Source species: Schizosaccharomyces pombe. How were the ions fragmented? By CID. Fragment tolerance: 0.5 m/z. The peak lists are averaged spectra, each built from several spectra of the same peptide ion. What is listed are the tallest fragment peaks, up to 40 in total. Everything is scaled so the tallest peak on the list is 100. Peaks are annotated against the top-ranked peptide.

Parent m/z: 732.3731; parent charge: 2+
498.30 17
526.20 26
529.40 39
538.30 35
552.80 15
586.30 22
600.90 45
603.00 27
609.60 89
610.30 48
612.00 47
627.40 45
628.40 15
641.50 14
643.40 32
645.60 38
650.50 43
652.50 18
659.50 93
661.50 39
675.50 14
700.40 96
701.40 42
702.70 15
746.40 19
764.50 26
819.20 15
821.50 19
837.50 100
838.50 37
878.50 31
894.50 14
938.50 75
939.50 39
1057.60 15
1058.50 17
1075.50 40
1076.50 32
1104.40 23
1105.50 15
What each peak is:
498.30 a5
526.20 b5
538.30 y10++
552.80 b11++
586.30 y5
603.00 y11-H2O++
612.00 y11++
627.40 b6
628.40 b6 isotope
643.40 y6
652.50 y12-H2O++
659.50 b13++
661.50 y12++
700.40 y7
701.40 y7 isotope
746.40 b7-H2O
764.50 b7
821.50 b8
837.50 y8
838.50 y8 isotope
878.50 b9
938.50 y9
939.50 y9 isotope
1057.60 y10-H2O
1058.50 y10-NH3
1075.50 y10
1076.50 y10 isotope
Ranking:
1. AAVFHTHGGPENVK	near certain, 99%
Modifications: none | Formula: C65H98N20O19 | Bond coverage: 10 of 13 | Species: Schizosaccharomyces pombe | Residues the ladder does not order: P10-E11, N12-V13